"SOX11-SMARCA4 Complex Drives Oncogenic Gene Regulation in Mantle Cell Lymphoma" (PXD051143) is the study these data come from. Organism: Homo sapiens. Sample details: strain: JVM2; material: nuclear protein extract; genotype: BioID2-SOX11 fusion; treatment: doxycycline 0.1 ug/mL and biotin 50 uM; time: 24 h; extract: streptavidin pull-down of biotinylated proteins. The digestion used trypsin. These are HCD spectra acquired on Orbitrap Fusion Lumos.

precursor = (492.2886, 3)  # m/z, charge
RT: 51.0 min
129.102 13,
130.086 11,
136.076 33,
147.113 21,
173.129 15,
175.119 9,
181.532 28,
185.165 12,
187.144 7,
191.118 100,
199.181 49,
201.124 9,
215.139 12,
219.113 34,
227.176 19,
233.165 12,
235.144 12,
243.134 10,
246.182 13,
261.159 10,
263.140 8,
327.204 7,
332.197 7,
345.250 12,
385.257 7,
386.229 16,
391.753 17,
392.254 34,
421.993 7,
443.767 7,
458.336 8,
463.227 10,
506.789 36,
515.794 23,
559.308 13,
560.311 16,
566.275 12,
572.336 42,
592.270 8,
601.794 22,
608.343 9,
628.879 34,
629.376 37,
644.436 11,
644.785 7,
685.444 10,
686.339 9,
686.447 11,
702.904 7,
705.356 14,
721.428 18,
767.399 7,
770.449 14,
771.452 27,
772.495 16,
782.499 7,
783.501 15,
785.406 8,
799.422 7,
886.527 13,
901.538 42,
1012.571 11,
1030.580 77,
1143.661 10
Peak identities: y1-18 (129.102), y1-17 (130.086), y1 (147.113), y3^2 (173.129), a2 (191.118), internal LI-28 (199.181), internal IE-28 (215.139), b2 (219.113), internal LI (227.176), internal FL-28 (233.165), internal IE (243.134), y2 (246.182), internal FL (261.159), b3 (332.197), y3 (345.250), y4 (458.336), y8-18^2 (506.789), y8^2 (515.794), y9^2 (572.336), y10^2 (628.879), y10^2 isotope (629.376), y5 (644.436), y6 (772.495), y7 (901.538), y8-18 (1012.571), y8 (1030.580), y9 (1143.661)
Peptide: AFLIEEQK(cm)IVVK
Assignment confidence: likely
Measured neutral mass: 1473.844 Da